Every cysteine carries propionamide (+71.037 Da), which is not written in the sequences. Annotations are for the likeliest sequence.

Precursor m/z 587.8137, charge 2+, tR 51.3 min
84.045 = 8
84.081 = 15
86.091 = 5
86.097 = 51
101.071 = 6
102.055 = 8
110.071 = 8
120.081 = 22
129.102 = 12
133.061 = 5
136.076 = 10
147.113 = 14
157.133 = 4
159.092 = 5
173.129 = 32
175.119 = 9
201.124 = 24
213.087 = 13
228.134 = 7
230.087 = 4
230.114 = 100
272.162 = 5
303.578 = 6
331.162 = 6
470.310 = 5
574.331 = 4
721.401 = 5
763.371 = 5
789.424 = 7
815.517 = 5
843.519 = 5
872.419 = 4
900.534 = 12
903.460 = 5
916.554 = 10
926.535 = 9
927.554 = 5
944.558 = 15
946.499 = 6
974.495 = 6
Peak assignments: 84.045 -> imm(Q-NH3) | 84.081 -> imm(K-NH3) | 86.097 -> imm(L/I) | 101.071 -> imm(Q) | 129.102 -> y1-H2O | 147.113 -> y1 | 159.092 -> imm(W) | 173.129 -> a2 | 201.124 -> b2 | 272.162 -> b3 | 789.424 -> y6 | 903.460 -> y7 | 974.495 -> y8
ID: SLANWTQNLK
How sure: strong
Modified residues: none
Calculated mass: 1173.6142 Da
Measured neutral mass: 1173.613 Da
Residues whose order the peaks leave open: S1-L2, W5-L9

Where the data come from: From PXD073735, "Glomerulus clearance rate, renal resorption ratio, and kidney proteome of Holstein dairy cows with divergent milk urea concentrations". Organism(s): Bos taurus. Sample conditions: strain: German Holstein; material: kidney cortex and medulla; medium: total mixed ration, 15% crude protein. Protein digestion was performed with trypsin. What were the spectra measured on? Q Exactive HF.